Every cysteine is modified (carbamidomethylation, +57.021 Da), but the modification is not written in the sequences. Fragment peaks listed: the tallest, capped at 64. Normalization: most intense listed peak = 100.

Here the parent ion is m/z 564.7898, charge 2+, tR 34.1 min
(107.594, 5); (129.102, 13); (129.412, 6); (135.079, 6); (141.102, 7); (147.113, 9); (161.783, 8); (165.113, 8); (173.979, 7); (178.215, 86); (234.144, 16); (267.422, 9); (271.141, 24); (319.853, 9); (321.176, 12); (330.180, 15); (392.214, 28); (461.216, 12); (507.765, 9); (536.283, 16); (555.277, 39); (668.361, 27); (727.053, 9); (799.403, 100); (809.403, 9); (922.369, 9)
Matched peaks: 147.11 (y1+ +K), 234.14 (y2+ +S), 321.18 (y3+ +S), 392.21 (y4+ +A), 555.28 (y5+ +Y), 668.36 (y6+ +I), 799.40 (y7+ +M), 330.18 (b2+ +SK[GG]), 461.22 (b3+ +M), 129.10 (y1-H2O+)
First choice: SK[GG]MIYASSK (prob. 99%)
Chemical formula: C48H81N13O16S
Calculated mass: 1127.5645 Da
Precursor error: +0.5 ppm
Intensity explained: 54%
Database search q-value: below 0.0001

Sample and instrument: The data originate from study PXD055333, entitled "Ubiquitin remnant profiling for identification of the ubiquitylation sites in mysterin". The origin of the sample is Homo sapiens. Sample details: strain: HEK293T; material: cells; genotype: mysterin RING finger mutant (H4014N) overexpression; extract: K-ε-GG ubiquitin remnant peptide enrichment. Proteolysis: trypsin. Setup: Orbitrap Fusion Lumos, HCD.